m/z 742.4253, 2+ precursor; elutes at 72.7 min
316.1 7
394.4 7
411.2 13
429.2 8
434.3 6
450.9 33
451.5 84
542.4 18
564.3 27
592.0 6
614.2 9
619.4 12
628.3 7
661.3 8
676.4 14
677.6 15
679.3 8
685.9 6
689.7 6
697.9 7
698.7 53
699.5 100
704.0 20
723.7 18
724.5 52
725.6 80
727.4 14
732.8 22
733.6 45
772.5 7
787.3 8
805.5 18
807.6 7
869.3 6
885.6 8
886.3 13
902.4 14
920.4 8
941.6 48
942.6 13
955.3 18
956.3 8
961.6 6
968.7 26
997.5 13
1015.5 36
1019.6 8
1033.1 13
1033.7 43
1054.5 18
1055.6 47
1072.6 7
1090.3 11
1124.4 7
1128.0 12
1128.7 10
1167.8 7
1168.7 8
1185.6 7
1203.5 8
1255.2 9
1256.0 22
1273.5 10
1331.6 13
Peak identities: 394.4 y3 +LQK(+6.02); 451.5 y4 +G; 564.3 y5 +L; 677.6 y6 +L; 805.5 y7 +Q; 968.7 y8 +Y; 1055.6 y9 +S; 1168.7 y10 +L; 1256.0 y11 +S; 316.1 b3 +VES; 429.2 b4 +L; 679.3 b6 +SY; 807.6 b7 +Q; 920.4 b8 +L; 1033.7 b9 +L; 1331.6 b12 +GLQ; 434.3 y4-NH3; 411.2 b4-H2O; 661.3 b6-H2O; 1072.6 b10-H2O; 1185.6 b11-H2O; 733.6 parent-H2O 2+
Likeliest peptide: VESLSYQLLGLQK(+6.02)
ID confidence: 0.99
Other candidates: none close
Modifications: a heavy SILAC label on K13
Chemical formula: C61[13C]6H112N16O21
Monoisotopic mass: 1482.8389 Da
Cleavages seen: 10 of 12

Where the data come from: organism=Mus musculus. Recorded for this sample: strain: TtT/GF; material: cultured cells; silac mix: vehicle (light) and TGFβ (heavy); fraction: fraction 13. Digestion enzyme: trypsin. Instrument: LTQ Orbitrap. Fragment m/z values are accurate only to about 0.5.